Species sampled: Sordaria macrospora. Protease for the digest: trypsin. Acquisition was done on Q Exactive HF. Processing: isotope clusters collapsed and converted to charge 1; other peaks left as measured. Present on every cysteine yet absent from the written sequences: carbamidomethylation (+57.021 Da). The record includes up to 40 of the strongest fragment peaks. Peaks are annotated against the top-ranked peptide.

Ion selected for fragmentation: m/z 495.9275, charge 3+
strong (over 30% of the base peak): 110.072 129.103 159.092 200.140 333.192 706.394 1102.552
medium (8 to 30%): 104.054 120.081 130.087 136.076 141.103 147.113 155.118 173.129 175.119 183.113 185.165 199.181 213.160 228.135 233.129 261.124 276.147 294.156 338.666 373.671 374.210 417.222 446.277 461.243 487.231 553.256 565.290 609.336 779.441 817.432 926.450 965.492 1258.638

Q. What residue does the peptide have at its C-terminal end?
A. K (lysine).

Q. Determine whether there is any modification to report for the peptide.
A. No, none to report.

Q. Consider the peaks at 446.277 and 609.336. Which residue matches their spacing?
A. Subtraction gives 163.059, which matches the residue mass of tyrosine (Y) (163.063).

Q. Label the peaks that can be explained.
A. 104.054 Imm-M, 110.072 Imm-H, 129.103 y1-H2O, 130.087 y1-NH3, 136.076 Imm-Y, 147.113 y1, 159.092 Imm-W, 200.140 a2, 228.135 b2, 233.129 internal PY-CO, 261.124 internal PY, 294.156 internal GVH, 333.192 y2, 374.210 internal PYL, 446.277 y3, 609.336 y4, 706.394 y5, 817.432 y6-NH3, 965.492 y7, 1102.552 y8, 1258.638 y10

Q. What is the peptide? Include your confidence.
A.
1) NLGVHMQPYLWK [secure]

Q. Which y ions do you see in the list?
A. y1, y2, y3, y4, y5, y7, y8 and y10.

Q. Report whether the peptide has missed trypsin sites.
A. Zero missed sites.